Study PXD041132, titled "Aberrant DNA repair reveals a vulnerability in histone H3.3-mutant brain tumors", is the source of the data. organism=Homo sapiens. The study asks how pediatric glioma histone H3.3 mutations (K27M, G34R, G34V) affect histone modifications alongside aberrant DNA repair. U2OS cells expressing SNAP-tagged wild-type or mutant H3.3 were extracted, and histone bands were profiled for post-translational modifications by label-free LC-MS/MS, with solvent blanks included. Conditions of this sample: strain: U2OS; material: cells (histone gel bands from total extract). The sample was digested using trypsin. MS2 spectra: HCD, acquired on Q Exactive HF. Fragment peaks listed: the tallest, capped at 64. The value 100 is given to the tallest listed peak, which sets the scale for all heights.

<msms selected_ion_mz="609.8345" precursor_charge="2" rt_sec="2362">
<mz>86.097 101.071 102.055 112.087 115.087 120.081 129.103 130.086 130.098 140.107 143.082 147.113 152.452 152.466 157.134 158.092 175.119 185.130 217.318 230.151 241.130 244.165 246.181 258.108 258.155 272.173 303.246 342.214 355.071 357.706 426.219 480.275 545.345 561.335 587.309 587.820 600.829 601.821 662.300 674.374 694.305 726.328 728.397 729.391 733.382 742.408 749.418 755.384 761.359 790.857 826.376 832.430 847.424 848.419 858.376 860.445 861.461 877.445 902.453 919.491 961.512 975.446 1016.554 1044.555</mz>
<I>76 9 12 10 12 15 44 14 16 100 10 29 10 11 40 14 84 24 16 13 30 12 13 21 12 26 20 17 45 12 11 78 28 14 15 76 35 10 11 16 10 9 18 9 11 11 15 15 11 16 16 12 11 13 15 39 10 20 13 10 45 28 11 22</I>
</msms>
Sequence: TRTWESVK[+56.0262]R
Assignment confidence: fairly confident, 90%
Lower-ranked matches: none
Modified residues: propionylation on K8
Matched intensity: 27%
Backbone bonds with an ion: 6 of 8
Species: Homo sapiens
Measured neutral mass: 1217.654 Da
Order not shown by the fragments: T1-R2, V7-K8
Explained peaks: 175.12 y(1) | 545.35 y(4) | 674.37 y(5) | 860.45 y(6) | 961.51 y(7) | 258.16 b(2) | 761.36 b(6) | 1044.56 b(8) | 158.09 y(1)-NH3 | 342.21 y(2)-NH3 | 241.13 b(2)-NH3 | 1016.55 a(8) | 600.83 precursor-H2O(2+) | 102.06 E immonium | 112.09 R-NH3 immonium